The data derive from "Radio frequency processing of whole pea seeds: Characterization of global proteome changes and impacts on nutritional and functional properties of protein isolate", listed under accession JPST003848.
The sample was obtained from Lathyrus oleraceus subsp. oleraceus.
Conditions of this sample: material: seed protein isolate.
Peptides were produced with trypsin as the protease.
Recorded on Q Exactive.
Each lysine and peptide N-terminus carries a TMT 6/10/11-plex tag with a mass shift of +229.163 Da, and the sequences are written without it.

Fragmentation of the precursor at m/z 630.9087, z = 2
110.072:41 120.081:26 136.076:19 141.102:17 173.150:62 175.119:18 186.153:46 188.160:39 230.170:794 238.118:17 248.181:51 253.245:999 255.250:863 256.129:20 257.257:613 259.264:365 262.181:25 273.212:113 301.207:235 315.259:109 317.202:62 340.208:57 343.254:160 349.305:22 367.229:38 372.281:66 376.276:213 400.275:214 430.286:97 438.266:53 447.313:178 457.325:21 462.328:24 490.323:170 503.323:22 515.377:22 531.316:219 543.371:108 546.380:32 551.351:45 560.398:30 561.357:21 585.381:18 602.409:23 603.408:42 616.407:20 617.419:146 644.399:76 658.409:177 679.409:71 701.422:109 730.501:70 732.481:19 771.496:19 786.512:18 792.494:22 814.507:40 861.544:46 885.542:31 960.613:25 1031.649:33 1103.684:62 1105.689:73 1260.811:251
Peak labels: 376.28 [y_1 +K]; 447.31 [y_2 +A]; 560.40 [y_3 +L]; 617.42 [y_4 +G]; 730.50 [y_5 +I]; 861.54 [y_6 +M]; 960.61 [y_7 +V]; 301.21 [b_1 +A]; 400.28 [b_2 +V]; 531.32 [b_3 +M]; 644.40 [b_4 +I]; 701.42 [b_5 +G]; 814.51 [b_6 +L]; 885.54 [b_7 +A]; 430.29 [y_2-NH3]; 543.37 [y_3-NH3]; 273.21 [a_1]; 372.28 [a_2]; 503.32 [a_3]; 616.41 [a_4]; 786.51 [a_6]; 1260.81 [p]; 230.17 [cleaved tag]
First choice: AVMIGLAK [confident]
Formula: C52[13C]8H107N11[15N]2O13S | Calculated monoisotopic mass: 1259.8041 Da | Intensity explained: 40% | Backbone bonds with an ion: 7 of 7 | Protein: Enoyl reductase (ER) domain-containing protein (KIW84_071086, A0A9D4ZVF1) | Protein's organism: Pisum sativum | Precursor neutral mass: 1259.803 Da